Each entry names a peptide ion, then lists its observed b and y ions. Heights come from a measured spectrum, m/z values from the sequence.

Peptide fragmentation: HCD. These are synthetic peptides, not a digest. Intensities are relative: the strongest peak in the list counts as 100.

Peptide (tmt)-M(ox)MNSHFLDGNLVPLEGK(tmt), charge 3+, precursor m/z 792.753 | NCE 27
productMz = 376.276, intensity = 2, id = y1 / productMz = 386.742, intensity = 17, id = y5++ / productMz = 423.694, intensity = 3, id = b5++ / productMz = 433.297, intensity = 8, id = y2 / productMz = 436.276, intensity = 3, id = y6++ / productMz = 497.228, intensity = 5, id = b6++ / productMz = 553.770, intensity = 6, id = b7++ / productMz = 562.340, intensity = 7, id = y3 /
productMz = 611.283, intensity = 10, id = b8++ / productMz = 639.794, intensity = 4, id = b9++ / productMz = 675.424, intensity = 3, id = y4 / productMz = 696.816, intensity = 47, id = b10++ / productMz = 753.358, intensity = 78, id = b11++ / productMz = 772.477, intensity = 100, id = y5 / productMz = 802.892, intensity = 39, id = b12++ / productMz = 846.380, intensity = 2, id = b5 /
productMz = 871.545, intensity = 10, id = y6 / productMz = 984.629, intensity = 2, id = y7 / productMz = 993.448, intensity = 2, id = b6 / productMz = 1155.693, intensity = 1, id = y9 / productMz = 1270.720, intensity = 1, id = y10 / productMz = 1604.776, intensity = 2, id = b12

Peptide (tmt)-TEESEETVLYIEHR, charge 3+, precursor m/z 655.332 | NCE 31
productMz = 175.119, intensity = 22, id = y1 / productMz = 312.178, intensity = 20, id = y2 / productMz = 359.188, intensity = 5, id = y5++ / productMz = 415.730, intensity = 15, id = y6++ / productMz = 441.220, intensity = 14, id = y3 / productMz = 460.260, intensity = 6, id = b2 / productMz = 515.788, intensity = 6, id = y8++ / productMz = 554.305, intensity = 42, id = y4 /
productMz = 589.303, intensity = 17, id = b3 / productMz = 676.335, intensity = 23, id = b4 / productMz = 717.368, intensity = 100, id = y5 / productMz = 805.378, intensity = 42, id = b5 / productMz = 830.452, intensity = 84, id = y6 / productMz = 929.520, intensity = 23, id = y7 / productMz = 934.420, intensity = 42, id = b6 / productMz = 1030.568, intensity = 6, id = y8 /
productMz = 1035.468, intensity = 44, id = b7 / productMz = 1134.536, intensity = 20, id = b8 / productMz = 1247.620, intensity = 6, id = b9

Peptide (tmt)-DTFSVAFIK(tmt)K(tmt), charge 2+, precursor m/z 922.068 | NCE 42
productMz = 345.197, intensity = 100, id = b1 / productMz = 376.276, intensity = 68, id = y1 / productMz = 446.245, intensity = 55, id = b2 / productMz = 593.313, intensity = 44, id = b3 / productMz = 680.345, intensity = 72, id = b4 / productMz = 733.534, intensity = 52, id = y2 / productMz = 779.414, intensity = 50, id = b5 / productMz = 846.618, intensity = 21, id = y3 /
productMz = 850.451, intensity = 69, id = b6 / productMz = 993.686, intensity = 20, id = y4 / productMz = 997.519, intensity = 38, id = b7 / productMz = 1064.723, intensity = 26, id = y5 / productMz = 1110.603, intensity = 8, id = b8 / productMz = 1163.792, intensity = 7, id = y6 / productMz = 1250.824, intensity = 6, id = y7 / productMz = 1467.861, intensity = 4, id = b9

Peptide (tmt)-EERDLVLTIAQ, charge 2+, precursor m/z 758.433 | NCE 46
productMz = 147.076, intensity = 100, id = y1 / productMz = 218.114, intensity = 49, id = y2 / productMz = 359.213, intensity = 38, id = b1 / productMz = 436.737, intensity = 62, id = b5++ / productMz = 486.272, intensity = 68, id = b6++ / productMz = 488.255, intensity = 32, id = b2 / productMz = 542.814, intensity = 42, id = b7++ / productMz = 593.337, intensity = 11, id = b8++ /
productMz = 644.357, intensity = 17, id = b3 / productMz = 649.880, intensity = 6, id = b9++ / productMz = 759.383, intensity = 34, id = b4 / productMz = 872.468, intensity = 21, id = b5 / productMz = 971.536, intensity = 19, id = b6 / productMz = 1084.620, intensity = 8, id = b7 / productMz = 1157.652, intensity = 19, id = y10

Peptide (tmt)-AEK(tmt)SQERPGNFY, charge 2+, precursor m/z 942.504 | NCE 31
productMz = 301.207, intensity = 17, id = b1 / productMz = 430.250, intensity = 21, id = b2 / productMz = 566.324, intensity = 15, id = b6++ / productMz = 597.267, intensity = 43, id = y5 / productMz = 644.375, intensity = 100, id = b7++ / productMz = 727.883, intensity = 75, id = y10++ / productMz = 753.368, intensity = 84, id = y6 / productMz = 778.433, intensity = 38, id = b10++ /
productMz = 787.508, intensity = 15, id = b3 / productMz = 792.404, intensity = 26, id = y11++ / productMz = 851.967, intensity = 59, id = b11++ / productMz = 874.540, intensity = 17, id = b4 / productMz = 882.410, intensity = 20, id = y7 / productMz = 1002.598, intensity = 21, id = b5 / productMz = 1010.469, intensity = 16, id = y8 / productMz = 1097.501, intensity = 42, id = y9 /
productMz = 1131.641, intensity = 65, id = b6 / productMz = 1287.742, intensity = 22, id = b7 / productMz = 1454.759, intensity = 36, id = y10 / productMz = 1583.802, intensity = 30, id = y11

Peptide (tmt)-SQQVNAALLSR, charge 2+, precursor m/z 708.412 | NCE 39
productMz = 175.119, intensity = 100, id = y1 / productMz = 262.151, intensity = 23, id = y2 / productMz = 317.202, intensity = 61, id = b1 / productMz = 375.235, intensity = 20, id = y3 / productMz = 445.261, intensity = 48, id = b2 / productMz = 488.319, intensity = 13, id = y4 / productMz = 559.356, intensity = 16, id = y5 / productMz = 573.319, intensity = 88, id = b3 /
productMz = 630.393, intensity = 18, id = y6 / productMz = 672.388, intensity = 46, id = b4 / productMz = 744.436, intensity = 30, id = y7 / productMz = 786.431, intensity = 40, id = b5 / productMz = 843.505, intensity = 23, id = y8 / productMz = 857.468, intensity = 46, id = b6 / productMz = 928.505, intensity = 71, id = b7 / productMz = 971.563, intensity = 21, id = y9 /
productMz = 1041.589, intensity = 27, id = b8 / productMz = 1099.622, intensity = 16, id = y10 / productMz = 1154.673, intensity = 6, id = b9 / productMz = 1241.705, intensity = 13, id = b10

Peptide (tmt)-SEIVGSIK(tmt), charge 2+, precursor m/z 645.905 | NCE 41
productMz = 317.202, intensity = 23, id = b1 / productMz = 376.276, intensity = 53, id = y1 / productMz = 446.245, intensity = 100, id = b2 / productMz = 489.360, intensity = 16, id = y2 / productMz = 559.329, intensity = 61, id = b3 / productMz = 576.392, intensity = 15, id = y3 / productMz = 633.413, intensity = 53, id = y4 / productMz = 658.397, intensity = 33, id = b4 /
productMz = 715.419, intensity = 19, id = b5 / productMz = 732.482, intensity = 32, id = y5 / productMz = 802.451, intensity = 25, id = b6 / productMz = 845.566, intensity = 12, id = y6 / productMz = 915.535, intensity = 7, id = b7 / productMz = 974.608, intensity = 6, id = y7